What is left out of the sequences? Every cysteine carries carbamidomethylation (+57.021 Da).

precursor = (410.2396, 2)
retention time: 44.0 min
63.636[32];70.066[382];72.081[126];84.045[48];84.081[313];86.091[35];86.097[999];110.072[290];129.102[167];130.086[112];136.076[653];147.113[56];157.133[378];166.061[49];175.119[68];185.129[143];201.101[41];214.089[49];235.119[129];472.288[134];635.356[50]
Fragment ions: 70.07 Imm-P; 86.10 Imm-L/I; 136.08 Imm-Y; 157.13 a2; 175.12 y1; 185.13 b2; 472.29 y4; 635.36 y5
Sequences that fit:
1. IAYPISR [probable, 90%]
Formula: C38H62N10O10
Calculated monoisotopic mass: 818.4650 Da
Precursor error: -0.5 ppm
Share of listed intensity explained: 66%
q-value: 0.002
Neutral mass: 818.465 Da
Residues the ladder does not order: I1-A2, P4-S6

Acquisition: Species sampled: Microbacterium sp. LEw-1055. Enzyme: trypsin. The instrument used was Q Exactive HF.